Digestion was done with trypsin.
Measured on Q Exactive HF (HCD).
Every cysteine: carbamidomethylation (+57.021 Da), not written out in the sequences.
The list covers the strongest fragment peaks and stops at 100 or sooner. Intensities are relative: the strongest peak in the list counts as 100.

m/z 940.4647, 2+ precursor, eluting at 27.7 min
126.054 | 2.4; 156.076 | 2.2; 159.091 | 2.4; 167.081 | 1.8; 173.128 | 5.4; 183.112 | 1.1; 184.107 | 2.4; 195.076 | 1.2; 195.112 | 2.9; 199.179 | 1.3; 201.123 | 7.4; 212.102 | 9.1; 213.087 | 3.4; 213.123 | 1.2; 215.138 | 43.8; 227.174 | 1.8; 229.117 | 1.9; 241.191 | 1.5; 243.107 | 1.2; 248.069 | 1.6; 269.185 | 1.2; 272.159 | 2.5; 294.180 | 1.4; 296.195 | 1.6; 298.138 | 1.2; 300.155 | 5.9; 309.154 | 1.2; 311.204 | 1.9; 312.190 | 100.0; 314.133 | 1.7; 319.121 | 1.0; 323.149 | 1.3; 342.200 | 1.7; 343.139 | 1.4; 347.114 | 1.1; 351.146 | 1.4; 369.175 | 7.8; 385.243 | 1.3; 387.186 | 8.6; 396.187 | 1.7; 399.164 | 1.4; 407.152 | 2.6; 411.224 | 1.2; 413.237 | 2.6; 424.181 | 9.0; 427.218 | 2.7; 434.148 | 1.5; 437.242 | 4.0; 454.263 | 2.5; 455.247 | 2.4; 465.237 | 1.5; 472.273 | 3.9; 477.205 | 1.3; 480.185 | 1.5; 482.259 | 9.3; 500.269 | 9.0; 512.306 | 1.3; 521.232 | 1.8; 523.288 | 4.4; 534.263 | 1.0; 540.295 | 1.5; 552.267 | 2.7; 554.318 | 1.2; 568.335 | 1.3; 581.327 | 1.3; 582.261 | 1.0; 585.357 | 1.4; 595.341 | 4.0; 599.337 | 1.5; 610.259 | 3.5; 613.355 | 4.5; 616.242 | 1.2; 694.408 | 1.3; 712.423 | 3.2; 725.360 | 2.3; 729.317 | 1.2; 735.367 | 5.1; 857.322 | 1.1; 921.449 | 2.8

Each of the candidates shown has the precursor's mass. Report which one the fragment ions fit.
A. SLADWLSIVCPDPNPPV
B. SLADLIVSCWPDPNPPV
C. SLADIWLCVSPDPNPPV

B.

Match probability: 99%
Fragment assignments: y3 = 312.190, y2 = 215.138, b5-H2O = 482.259, int PN = 212.102, int PDPN = 424.181, b5 = 500.269, b4 = 387.186, b4-H2O = 369.175, b2 = 201.123, int LAD = 300.155, a2 = 173.128, y7 = 735.367, b6 = 613.355, y5 = 523.288, b6-H2O = 595.341, a5 = 472.273, int PD = 213.087, b7 = 712.423, int PP = 195.112, y8 = 921.449, int LADL = 413.237, b3 = 272.159, imm W = 159.091, int PN-CO = 184.107, int DL = 229.117, int PDPNP = 521.232, int LI = 227.174, int DLI = 342.200, int SC = 248.069, int SCW = 434.148, int WPD = 399.164, a6 = 585.357, y3-H2O = 294.180, b7-H2O = 694.408, int LI-CO = 199.179, int PNP = 309.154, b2-H2O = 183.112, int CW = 347.114, int CW-CO = 319.121